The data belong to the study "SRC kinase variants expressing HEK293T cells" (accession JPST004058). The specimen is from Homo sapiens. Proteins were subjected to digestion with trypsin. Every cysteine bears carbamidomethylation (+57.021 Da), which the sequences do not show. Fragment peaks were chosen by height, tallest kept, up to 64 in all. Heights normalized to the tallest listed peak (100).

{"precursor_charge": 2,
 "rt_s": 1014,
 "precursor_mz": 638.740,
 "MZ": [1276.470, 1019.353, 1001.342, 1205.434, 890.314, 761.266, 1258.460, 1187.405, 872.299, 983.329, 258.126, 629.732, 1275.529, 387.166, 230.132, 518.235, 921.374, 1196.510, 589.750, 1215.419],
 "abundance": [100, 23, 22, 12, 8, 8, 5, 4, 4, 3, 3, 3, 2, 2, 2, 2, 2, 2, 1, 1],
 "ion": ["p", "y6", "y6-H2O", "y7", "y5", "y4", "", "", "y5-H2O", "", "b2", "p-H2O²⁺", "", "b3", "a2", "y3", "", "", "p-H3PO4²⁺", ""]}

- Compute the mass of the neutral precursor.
  M = (m/z − 1.00728) × 2 = 1275.465 Da.

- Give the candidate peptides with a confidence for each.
  AWEEY[+79.9663]Y[+79.9663]KK
Confidence: 0.99
Not ruled out: none in contention

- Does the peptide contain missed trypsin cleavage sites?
  Uncut after K7; total 1.

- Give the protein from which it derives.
  Far upstream element-binding protein 1 (FUBP1, Q96AE4), residues 585 to 592 (shared; other genes: 1).

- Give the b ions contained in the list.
  b2 and b3.